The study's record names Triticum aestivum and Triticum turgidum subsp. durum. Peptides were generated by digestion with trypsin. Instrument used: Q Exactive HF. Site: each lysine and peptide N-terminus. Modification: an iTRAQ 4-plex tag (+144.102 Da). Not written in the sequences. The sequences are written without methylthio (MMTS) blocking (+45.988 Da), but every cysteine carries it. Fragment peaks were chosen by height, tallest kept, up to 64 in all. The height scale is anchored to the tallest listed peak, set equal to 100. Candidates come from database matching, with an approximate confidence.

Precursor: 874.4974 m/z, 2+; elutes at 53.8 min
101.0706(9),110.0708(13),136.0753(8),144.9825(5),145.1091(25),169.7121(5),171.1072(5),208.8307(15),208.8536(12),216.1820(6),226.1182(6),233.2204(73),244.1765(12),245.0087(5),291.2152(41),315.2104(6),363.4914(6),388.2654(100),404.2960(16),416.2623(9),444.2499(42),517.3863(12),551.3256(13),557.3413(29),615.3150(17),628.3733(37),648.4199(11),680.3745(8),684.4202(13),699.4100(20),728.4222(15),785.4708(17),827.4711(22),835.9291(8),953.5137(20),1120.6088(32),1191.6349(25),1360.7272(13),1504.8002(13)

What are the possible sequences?
1. VAEIAAQLEQYPK - 99%

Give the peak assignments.
y1 at 291.2152, y2 at 388.2654, y3 at 551.3256, y8 at 1120.6088, y9 at 1191.6349, y12 at 1504.8002, b1 at 244.1765, b2 at 315.2104, b3 at 444.2499, b4 at 557.3413, b5 at 628.3733, b6 at 699.4100, b7 at 827.4711, b11 at 1360.7272, a1 at 216.1820, a3 at 416.2623, Q immonium at 101.0706, Y immonium at 136.0753, intact tag at 145.1091

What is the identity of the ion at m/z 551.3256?
Ion y3 is the peak at m/z 551.3256: the last 3 residues (YPK), charge 1+.

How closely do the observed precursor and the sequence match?
The calculated value is m/z 874.4953, and the resulting error is +2.4 ppm.

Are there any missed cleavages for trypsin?
No.